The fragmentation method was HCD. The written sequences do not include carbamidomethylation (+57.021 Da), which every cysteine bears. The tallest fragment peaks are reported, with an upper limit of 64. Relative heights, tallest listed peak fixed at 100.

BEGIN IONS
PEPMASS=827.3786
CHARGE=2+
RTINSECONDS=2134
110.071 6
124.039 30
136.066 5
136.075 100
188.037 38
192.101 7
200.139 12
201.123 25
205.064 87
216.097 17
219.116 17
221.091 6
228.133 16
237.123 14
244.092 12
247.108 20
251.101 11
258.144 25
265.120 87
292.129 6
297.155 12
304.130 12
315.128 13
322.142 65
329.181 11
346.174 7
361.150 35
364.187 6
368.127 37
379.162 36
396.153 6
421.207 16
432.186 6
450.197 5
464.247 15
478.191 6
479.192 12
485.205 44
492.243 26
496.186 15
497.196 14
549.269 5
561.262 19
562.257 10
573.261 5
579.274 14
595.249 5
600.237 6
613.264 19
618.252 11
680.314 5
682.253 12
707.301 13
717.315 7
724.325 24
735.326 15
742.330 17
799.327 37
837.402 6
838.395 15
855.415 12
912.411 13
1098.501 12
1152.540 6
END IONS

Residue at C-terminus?
Valine, written V.

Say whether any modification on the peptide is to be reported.
Affirmative: oxidation on M14.

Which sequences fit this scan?
YTNLSYIGEGAYGM[Oxidation]V, firm, 99%

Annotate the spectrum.
136.075 Y immonium, 200.139 internal-NL-CO, 201.123 y2-CH4SO, 205.064 internal-GM[Oxidation], 216.097 internal-TN, 221.091 internal-YG, 228.133 internal-NL, 237.123 a2, 244.092 internal-GEG, 247.108 b2-H2O, 251.101 internal-SY, 258.144 y3-CH4SO, 265.120 b2, 292.129 internal-GAY, 304.130 y3-H2O, 315.128 internal-GEGA, 322.142 y3, 329.181 internal-TNL, 346.174 internal-LSY-H2O, 361.150 b3-H2O, 364.187 internal-LSY, 368.127 internal-YGM[Oxidation], 379.162 b3, 421.207 y4-CH4SO, 464.247 a4, 485.205 y4, 492.243 b4, 549.269 y6-CH4SO, 561.262 b5-H2O, 562.257 b5-NH3, 579.274 b5, 613.264 y6, 724.325 b6-H2O, 735.326 y8-CH4SO, 742.330 b6, 799.327 y8, 837.402 b7-H2O, 838.395 b7-NH3, 855.415 b7, 912.411 y9, 1098.501 b10